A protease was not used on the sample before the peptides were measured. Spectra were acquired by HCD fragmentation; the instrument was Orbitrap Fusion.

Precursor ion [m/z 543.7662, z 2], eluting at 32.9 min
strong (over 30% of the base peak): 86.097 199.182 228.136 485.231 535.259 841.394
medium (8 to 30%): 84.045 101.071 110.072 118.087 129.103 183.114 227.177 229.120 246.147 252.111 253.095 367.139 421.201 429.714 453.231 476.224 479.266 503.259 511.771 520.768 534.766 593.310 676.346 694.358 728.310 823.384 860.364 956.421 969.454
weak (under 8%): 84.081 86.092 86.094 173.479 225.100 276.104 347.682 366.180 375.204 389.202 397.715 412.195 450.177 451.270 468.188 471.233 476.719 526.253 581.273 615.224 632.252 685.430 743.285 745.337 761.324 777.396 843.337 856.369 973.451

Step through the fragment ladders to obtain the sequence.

Charge 2+ and m/z 543.7662 put the neutral mass of the precursor at 1085.518 Da.

From the C-terminus, the y series, with water plus one proton (19.018) as its origin:
y1 118.087: +99.069 = V
y2 246.147: +128.060 = Q
y ion 745.337: +499.190 = an unresolved gap
y ion 860.364: +115.027 = D
y ion 973.451: +113.087 = L/I
Taking the last y ion from MH+ leaves 113.07 = L/I

b ladder as read from the N-terminus, with a proton (1.007) as the base:
b2 227.177: +226.170 = maybe L/I + L/I
b4 479.266: +252.089 = a gap that may be D + H (this step gives no order)
b5 593.310: +114.044 = N
b6 694.358: +101.048 = T
b7 841.394: +147.036 = M(+15.99)
b8 969.454: +128.060 = Q
What remains between the final b ion and the whole peptide (MH+, less water)? 99.06 = V

Given the precursor mass, the b ion at 479.266 and the y ion at 745.337 break bonds that are 137.07 apart: H

The peptide matched here is ILDHNTM[+15.9949]QV; its mass is calculated as 1085.518 Da. The ladders do not distinguish L from I.

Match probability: 99%
Assigned peaks: y1 at 118.087 | y2 at 246.147 | y6 at 745.337 | y7 at 860.364 | y8 at 973.451 | b2 at 227.177 | b4 at 479.266 | b5 at 593.310 | b6 at 694.358 | b6++ at 347.682 | b7 at 841.394 | b7++ at 421.201 | b8 at 969.454 | b8++ at 485.231 | y2-H2O at 228.136 | y2-NH3 at 229.120 | y4-H2O at 476.224 | y6-NH3 at 728.310 | y7-NH3 at 843.337 | y8-NH3 at 956.421 | b6-H2O at 676.346 | b7-CH4SO at 777.396 | b7-H2O at 823.384 | b7-H2O++ at 412.195 | b8-NH3++ at 476.719 | a2 at 199.182 | a4 at 451.270 | precursor-CH4SO++ at 511.771 | precursor-H2O++ at 534.766 | precursor-NH3++ at 535.259 | DH-CO internal at 225.100 | HN internal at 252.111 | DH internal at 253.095 | M[+15.9949]Q internal at 276.104 | LDH internal at 366.180 | DHN internal at 367.139 | DHNT internal at 468.188 | Q-NH3 immonium at 84.045 | L/I immonium at 86.097 | Q immonium at 101.071 | H immonium at 110.072